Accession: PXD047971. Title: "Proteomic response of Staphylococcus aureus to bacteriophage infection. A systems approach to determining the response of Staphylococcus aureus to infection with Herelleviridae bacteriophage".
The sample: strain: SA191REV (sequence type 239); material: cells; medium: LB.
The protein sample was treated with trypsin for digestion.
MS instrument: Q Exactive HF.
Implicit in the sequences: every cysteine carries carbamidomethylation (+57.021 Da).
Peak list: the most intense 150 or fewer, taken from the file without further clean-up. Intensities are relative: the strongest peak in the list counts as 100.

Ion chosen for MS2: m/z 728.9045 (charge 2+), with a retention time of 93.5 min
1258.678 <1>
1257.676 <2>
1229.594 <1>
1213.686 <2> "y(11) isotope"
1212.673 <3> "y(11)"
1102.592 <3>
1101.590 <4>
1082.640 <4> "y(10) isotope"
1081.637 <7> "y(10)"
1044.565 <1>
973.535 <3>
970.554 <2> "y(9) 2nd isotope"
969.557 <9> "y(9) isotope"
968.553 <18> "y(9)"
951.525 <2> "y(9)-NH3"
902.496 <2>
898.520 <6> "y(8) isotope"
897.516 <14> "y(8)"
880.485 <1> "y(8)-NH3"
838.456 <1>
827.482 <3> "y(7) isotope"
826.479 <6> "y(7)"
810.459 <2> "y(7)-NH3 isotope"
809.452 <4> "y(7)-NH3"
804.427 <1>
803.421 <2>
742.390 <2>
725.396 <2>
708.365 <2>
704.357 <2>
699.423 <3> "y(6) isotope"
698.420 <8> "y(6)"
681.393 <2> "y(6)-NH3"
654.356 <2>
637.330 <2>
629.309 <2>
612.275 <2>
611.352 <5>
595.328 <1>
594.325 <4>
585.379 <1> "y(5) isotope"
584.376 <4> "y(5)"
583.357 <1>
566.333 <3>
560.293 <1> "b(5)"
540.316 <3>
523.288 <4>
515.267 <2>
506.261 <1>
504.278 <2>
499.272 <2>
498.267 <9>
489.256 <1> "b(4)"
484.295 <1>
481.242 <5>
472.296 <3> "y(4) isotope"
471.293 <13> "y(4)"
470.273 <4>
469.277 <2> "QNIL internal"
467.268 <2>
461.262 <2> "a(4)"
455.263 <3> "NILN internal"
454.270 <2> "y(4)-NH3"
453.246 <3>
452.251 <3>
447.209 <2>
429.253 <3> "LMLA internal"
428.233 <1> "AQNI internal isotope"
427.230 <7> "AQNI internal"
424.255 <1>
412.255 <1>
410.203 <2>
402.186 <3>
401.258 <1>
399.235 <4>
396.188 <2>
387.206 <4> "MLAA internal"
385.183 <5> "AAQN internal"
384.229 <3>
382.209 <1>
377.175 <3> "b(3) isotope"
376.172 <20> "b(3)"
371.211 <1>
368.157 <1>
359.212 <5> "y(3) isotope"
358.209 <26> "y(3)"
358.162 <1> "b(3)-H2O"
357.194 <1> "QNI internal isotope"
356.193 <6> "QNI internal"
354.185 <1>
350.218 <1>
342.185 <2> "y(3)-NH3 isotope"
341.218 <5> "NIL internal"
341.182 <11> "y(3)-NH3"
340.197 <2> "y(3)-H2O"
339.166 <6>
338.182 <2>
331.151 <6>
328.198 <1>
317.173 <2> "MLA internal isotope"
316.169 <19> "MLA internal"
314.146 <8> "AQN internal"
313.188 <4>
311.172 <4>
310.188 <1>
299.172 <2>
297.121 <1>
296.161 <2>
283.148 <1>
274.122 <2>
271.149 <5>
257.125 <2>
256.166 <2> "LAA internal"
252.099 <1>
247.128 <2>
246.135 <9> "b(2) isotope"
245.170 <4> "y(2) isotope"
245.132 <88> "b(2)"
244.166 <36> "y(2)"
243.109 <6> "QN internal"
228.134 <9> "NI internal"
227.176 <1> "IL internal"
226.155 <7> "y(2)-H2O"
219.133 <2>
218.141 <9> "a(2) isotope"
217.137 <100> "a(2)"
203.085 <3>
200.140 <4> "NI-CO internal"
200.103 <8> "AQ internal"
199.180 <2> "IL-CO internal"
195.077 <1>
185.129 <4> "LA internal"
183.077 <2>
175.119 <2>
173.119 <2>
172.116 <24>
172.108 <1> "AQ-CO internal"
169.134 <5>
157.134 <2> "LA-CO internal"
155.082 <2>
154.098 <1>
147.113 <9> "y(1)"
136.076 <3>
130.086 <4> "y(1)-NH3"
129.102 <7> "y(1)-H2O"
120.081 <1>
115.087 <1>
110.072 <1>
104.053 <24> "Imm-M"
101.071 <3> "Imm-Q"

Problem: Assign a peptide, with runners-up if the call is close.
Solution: MLMLAAQNILNPK (0.99)

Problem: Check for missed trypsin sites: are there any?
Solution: Count: 0.

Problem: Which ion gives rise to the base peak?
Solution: The peak at m/z 217.137 comes from a(2), that is, the first 2 residues (ML), charge 1+, minus CO.

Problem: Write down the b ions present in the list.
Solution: b2, b3, b4 and b5.

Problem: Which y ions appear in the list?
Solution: y1, y2, y3, y4, y5, y6, y7, y8, y9, y10 and y11.